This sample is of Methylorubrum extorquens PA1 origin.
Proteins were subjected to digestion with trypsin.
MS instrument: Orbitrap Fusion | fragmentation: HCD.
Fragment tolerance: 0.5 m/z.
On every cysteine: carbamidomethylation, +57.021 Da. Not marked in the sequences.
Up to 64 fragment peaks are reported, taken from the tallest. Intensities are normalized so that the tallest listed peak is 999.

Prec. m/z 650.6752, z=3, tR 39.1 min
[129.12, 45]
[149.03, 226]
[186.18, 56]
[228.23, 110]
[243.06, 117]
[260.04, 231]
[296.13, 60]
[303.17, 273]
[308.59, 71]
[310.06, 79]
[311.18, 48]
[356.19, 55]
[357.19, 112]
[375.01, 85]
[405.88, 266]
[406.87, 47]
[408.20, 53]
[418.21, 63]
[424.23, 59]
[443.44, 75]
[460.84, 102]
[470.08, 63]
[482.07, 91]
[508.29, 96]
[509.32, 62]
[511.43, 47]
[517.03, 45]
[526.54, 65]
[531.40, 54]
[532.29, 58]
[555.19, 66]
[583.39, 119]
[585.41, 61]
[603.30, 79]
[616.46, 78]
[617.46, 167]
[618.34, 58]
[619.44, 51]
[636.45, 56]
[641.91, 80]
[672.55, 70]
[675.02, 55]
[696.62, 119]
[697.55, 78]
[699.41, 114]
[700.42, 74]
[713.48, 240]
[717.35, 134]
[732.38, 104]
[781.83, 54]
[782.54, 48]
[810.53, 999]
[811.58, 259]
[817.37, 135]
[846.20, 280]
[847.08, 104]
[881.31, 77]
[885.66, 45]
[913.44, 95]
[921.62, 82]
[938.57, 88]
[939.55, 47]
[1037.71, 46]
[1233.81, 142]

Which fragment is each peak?
243.06	b2-NH3+
260.04	b2+ or y4++
303.17	y2+
357.19	y6++
405.88	y7++
418.21	y3+
616.46	y5+
617.46	y11++
699.41	b7-H2O+
713.48	y6+
717.35	b7+
732.38	y13++
810.53	y7+
811.58	y7+ M+1
817.37	y15++
846.20	y16++
913.44	b9+
938.57	y8+
939.55	y8+ M+1
1037.71	y9+
1233.81	y11+

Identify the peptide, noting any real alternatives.
MQGAVTEPVVQPPPTDKR
Confidence in the match: 99%

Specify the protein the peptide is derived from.
Poly(3-hydroxyalkanoate) polymerase (phaC, P52070), residues 101 to 118 (not unique: other genes encoding it, 1).

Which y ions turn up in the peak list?
y2, y3, y5, y6, y7, y8, y9, y11, y13, y15 and y16.

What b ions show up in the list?
b7 and b9.

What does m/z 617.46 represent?
The ion observed at m/z 617.46 is y11++. It represents the last 11 residues (PVVQPPPTDKR), charge 2+.